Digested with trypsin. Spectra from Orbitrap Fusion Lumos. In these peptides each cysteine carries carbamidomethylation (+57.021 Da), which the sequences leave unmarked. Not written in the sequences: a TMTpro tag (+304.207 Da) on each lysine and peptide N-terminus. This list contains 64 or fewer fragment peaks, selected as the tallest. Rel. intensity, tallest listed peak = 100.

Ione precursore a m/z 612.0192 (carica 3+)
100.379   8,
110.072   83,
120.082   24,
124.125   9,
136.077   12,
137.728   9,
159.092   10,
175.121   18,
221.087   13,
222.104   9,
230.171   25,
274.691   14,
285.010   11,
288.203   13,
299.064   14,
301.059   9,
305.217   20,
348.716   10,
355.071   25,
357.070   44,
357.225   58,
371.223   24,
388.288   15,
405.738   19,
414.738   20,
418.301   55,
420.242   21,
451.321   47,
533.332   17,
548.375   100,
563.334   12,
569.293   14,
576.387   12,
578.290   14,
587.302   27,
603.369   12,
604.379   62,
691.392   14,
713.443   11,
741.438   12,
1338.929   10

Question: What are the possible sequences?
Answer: LWHSTEDIPK
Reliability: 99%

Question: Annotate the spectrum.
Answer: 110.072: imm(H), 159.092: imm(W), 274.691: y2++, 305.217: cleaved tag, 371.223: b3++, 405.738: b4-H2O++, 414.738: b4++, 418.301: b1, 451.321: y1, 548.375: y2, 576.387: a2, 578.290: b7-H2O++, 587.302: b7++, 604.379: b2, 713.443: a3, 741.438: b3

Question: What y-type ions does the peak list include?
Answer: y1 and y2.

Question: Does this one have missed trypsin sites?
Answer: No missed cleavages.

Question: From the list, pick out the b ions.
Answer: b1, b2, b3, b4 and b7.

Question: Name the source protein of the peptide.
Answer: Large ribosomal subunit protein mL37 (Mrpl37, Q921S7), residues 163 to 172.